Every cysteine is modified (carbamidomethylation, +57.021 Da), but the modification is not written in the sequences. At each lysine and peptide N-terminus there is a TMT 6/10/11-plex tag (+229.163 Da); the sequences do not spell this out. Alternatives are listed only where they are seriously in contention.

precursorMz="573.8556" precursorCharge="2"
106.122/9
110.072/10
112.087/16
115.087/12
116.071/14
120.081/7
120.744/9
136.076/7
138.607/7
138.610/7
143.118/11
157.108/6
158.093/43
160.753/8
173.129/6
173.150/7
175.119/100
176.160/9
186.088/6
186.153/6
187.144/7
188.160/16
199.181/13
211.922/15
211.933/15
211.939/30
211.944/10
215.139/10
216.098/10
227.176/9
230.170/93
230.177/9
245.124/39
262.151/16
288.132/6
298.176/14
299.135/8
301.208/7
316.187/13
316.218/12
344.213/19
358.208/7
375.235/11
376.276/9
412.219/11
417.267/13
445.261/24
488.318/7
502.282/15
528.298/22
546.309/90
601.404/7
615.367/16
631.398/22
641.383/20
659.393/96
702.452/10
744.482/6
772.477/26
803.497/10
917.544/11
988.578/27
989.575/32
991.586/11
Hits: {"NTTLIISR": "99%"}
PTMs: only the fixed ones
Matched intensity: 67%
Bond coverage: 7 of 7
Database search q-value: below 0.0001
Protein: Something that sticks like glue, isoform A (snama, Q9XZ21)
Position in protein: 67-74
Protein's organism: Drosophila melanogaster
Measured neutral mass: 1145.697 Da
Ion assignments: imm R-NH3 at 112.09; y1-H2O at 157.11; y1-NH3 at 158.09; y1 at 175.12; int TL-CO at 187.14; int LI-CO at 199.18; int TL at 215.14; int LI at 227.18; whole tag at 230.17; y2-NH3 at 245.12; y2 at 262.15; int TTL-H2O at 298.18; y5++ at 301.21; int TTL at 316.19; a1 at 316.22; b1 at 344.21; y3-NH3 at 358.21; y3 at 375.24; a2 at 417.27; b2 at 445.26; y4 at 488.32; b3-H2O at 528.30; b3 at 546.31; y5 at 601.40; a4 at 631.40; b4-H2O at 641.38; b4 at 659.39; y6 at 702.45; a5 at 744.48; b5 at 772.48; y7 at 803.50

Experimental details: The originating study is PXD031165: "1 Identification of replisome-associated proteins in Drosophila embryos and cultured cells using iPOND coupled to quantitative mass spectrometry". The sample was sourced from Drosophila melanogaster. Experimental condition: material: whole embryos; time: 3-5 h after egg laying (post-MZT); extract: iPOND streptavidin pull-down of EdU-labelled nascent chromatin; multiplexed conditions: EdU pulse and thymidine chase replicates. Protein cleavage by trypsin. Precursor fragmentation: HCD.